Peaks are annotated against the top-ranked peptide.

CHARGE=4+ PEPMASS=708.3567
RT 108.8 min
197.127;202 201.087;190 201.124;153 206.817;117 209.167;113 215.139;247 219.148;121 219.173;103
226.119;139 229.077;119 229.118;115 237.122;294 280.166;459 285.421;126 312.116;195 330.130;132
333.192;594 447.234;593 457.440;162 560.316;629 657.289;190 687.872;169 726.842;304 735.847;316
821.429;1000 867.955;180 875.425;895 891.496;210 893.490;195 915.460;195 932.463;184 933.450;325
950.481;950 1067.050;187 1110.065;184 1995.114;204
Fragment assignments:
333.19: y2+
447.23: y3+
560.32: y4+
821.43: y6+
950.48: y7+
201.09: b2+
330.13: b3+
735.85: b13++
932.46: y7-H2O+
933.45: y7-NH3+
312.12: b3-H2O+
726.84: b13-H2O++
875.43: b16-H2O++
197.13: internal-PV
201.12: internal-VT
215.14: internal-TI
Proposed sequence: EAEEAEKQLFHGTPVTIENFLNWK
ID confidence: probable
Next best: n/a
Modified residues: none
Formula: C129H192N32O40
Calculated mass: 2829.3974 Da
Intensity explained: 66%
Cleavages seen: 8 of 23
From protein: RWD domain-containing protein 1 (RWDD1, Q9H446)
Organism: Homo sapiens
Precursor neutral mass: 2829.398 Da

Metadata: Origin (species): Homo sapiens. Sample conditions: material: cultured cells; fraction: HILIC fraction 14. The digestion used trypsin. The technique used to fragment the peptides was HCD.